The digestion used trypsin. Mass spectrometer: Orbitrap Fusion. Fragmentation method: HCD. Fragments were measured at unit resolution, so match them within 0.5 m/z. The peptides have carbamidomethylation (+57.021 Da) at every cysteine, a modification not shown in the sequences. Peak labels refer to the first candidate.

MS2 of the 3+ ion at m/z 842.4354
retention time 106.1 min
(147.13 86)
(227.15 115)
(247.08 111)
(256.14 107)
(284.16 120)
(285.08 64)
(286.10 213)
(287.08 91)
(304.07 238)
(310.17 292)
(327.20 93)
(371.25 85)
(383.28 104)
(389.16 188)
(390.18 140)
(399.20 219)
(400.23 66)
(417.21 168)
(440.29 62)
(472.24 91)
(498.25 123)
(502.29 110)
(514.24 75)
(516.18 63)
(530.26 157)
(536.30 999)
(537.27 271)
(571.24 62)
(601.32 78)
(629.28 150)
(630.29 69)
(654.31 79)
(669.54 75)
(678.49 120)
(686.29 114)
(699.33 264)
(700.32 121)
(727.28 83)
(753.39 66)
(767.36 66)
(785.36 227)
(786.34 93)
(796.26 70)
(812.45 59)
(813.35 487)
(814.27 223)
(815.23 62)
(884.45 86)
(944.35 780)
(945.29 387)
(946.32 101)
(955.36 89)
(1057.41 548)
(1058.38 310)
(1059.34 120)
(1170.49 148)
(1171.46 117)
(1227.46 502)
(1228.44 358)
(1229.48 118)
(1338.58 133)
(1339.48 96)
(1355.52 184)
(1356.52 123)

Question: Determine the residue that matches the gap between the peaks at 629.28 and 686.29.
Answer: A residue mass of 57.02, that of glycine (G), matches the observed gap of 57.01.

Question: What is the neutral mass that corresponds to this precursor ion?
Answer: M = (m/z − 1.00728) × 3 = 2524.284 Da.

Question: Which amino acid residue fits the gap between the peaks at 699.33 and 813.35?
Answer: The residue matching the gap of 114.02 is asparagine (N), residue mass 114.04.

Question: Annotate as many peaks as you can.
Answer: y1 +K = 147.13; y2 +Y = 310.17; y4 +PE = 536.30; y5 +Y = 699.33; y6 +N = 813.35; y7 +M = 944.35; y8 +L = 1057.41; y9 +L = 1170.49; y10 +G = 1227.46; b2 +MD = 247.08; b3 +G = 304.07; b4 +L = 417.21; b5 +L = 530.26; b6 +V = 629.28; b7 +G = 686.29; b8 +V = 785.36; b9 +V = 884.45; b10 +A = 955.36; y6-17 = 796.26; y14-18^2+ = 812.45; b3-18 = 286.10; b4-18 = 399.20; b8-18 = 767.36; a4 = 389.16; a6 = 601.32; b14^2+ or y11^2+ = 678.49; y11-17 or b14-17 = 1338.58; y11 or b14 = 1355.52; b4-18 isotope = 400.23; y4 isotope = 537.27; b6 isotope = 630.29; y5 isotope = 700.32; b8 isotope = 786.34; y6 isotope = 814.27; y7 isotope = 945.29; y8 isotope = 1058.38; y9 isotope = 1171.46; y10 isotope = 1228.44

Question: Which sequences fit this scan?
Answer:
* MDGLLVGVVANTQGLLMNYPEYK 99%

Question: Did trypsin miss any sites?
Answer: Missed cleavages: none.

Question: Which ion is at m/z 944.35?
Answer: Peak at m/z 944.35, assigned y7: the last 7 residues (MNYPEYK), charge 1+.

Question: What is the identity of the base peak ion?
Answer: m/z: 536.30 | Ion: y4 | Description: the last 4 residues (PEYK), charge 1+

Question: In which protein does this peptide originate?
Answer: Glutaconyl-CoA decarboxylase subunit alpha (gcdA, D6GTN3), residues 354 to 376.